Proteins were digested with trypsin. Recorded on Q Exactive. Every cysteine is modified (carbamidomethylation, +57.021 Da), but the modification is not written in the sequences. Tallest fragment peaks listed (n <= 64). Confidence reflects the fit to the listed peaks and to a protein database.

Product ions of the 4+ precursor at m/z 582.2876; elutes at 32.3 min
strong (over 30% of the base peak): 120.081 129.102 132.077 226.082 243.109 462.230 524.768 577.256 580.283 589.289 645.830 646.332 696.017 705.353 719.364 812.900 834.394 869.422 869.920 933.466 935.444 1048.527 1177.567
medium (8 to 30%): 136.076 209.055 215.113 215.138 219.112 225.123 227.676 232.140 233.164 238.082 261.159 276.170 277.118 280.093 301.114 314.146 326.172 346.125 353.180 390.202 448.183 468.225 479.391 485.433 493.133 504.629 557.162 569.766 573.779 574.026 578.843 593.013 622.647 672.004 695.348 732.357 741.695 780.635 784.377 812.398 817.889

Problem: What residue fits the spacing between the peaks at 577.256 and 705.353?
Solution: Observed 128.097, residue mass 128.095, matched to lysine (K).

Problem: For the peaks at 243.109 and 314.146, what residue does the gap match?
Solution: Gap 71.037: alanine (A), residue mass 71.037.

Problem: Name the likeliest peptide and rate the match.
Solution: NQAFKNGEFIEITEKDTEGR, probability 99%

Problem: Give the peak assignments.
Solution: [(120.081, "imm F"), (215.113, "a2"), (215.138, "int IT"), (219.112, "int AF"), (226.082, "b2-NH3"), (232.140, "y2"), (233.164, "int FI-CO"), (243.109, "b2"), (261.159, "int FI"), (276.170, "int FK"), (277.118, "int EF"), (301.114, "int NGE"), (314.146, "b3"), (346.125, "int DTE"), (353.180, "y6++"), (390.202, "int EFI"), (448.183, "int NGEF"), (462.230, "y4"), (468.225, "y8++"), (524.768, "y9++"), (577.256, "y5"), (580.283, "y10-H2O++"), (589.289, "y10++"), (622.647, "y16+++"), (645.830, "y11++"), (646.332, "y11++ iso1"), (695.348, "y18+++"), (705.353, "y6"), (719.364, "y12++"), (812.398, "y14++"), (812.900, "y14++ iso1"), (834.394, "y7"), (869.422, "y15++"), (869.920, "y15++ iso1"), (933.466, "y16++"), (935.444, "y8"), (1048.527, "y9"), (1177.567, "y10")]

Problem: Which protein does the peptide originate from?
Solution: Alkyl hydroperoxide reductase C (ahpC, P0AE10), residues 13 to 32.

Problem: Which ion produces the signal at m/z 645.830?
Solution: The ion y11++ gives the peak at m/z 645.830; it corresponds to the last 11 residues (IEITEKDTEGR), charge 2+.

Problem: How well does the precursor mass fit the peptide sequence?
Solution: By calculation the m/z is 582.2882, which means an error of -1.0 ppm.

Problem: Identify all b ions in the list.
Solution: b2 and b3.